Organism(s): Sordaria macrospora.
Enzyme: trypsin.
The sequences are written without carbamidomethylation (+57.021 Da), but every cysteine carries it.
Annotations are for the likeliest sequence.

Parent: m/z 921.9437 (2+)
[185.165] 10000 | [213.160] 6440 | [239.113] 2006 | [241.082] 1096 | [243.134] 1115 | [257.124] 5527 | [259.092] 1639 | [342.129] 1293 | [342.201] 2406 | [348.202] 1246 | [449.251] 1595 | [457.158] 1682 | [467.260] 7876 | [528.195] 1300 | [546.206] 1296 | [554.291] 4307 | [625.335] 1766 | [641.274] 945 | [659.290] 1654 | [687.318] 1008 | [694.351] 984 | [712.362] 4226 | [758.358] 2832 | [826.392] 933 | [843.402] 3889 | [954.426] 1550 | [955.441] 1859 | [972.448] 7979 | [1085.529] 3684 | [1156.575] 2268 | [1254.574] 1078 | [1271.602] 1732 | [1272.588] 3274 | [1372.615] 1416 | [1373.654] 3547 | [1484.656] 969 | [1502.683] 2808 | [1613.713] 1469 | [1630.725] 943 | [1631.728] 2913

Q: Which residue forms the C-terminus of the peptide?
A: T (threonine).

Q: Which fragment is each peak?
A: 185.165 [a2+]; 213.160 [b2+]; 239.113 [y2-H2O+]; 241.082 [internal-EE-H2O]; 243.134 [internal-IE]; 257.124 [y2+]; 259.092 [internal-EE]; 342.201 [b3+]; 348.202 [internal-PIH]; 449.251 [y4-H2O+]; 467.260 [y4+]; 554.291 [y5+]; 625.335 [y6+]; 687.318 [b6+]; 694.351 [y7-H2O+]; 712.362 [y7+]; 758.358 [b7+]; 843.402 [y8+]; 954.426 [y9-H2O+]; 972.448 [y9+]; 1085.529 [y10+]; 1156.575 [y11+]; 1271.602 [y12+]; 1630.725 [y15+]

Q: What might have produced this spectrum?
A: VIEETDAIEMSASPIHT, 99%

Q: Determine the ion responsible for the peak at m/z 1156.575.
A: m/z 1156.575 is identified as y11+, representing the last 11 residues (AIEMSASPIHT), charge 1+.

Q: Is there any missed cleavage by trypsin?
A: There are none.

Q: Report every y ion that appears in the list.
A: y2, y4, y5, y6, y7, y8, y9, y10, y11, y12 and y15.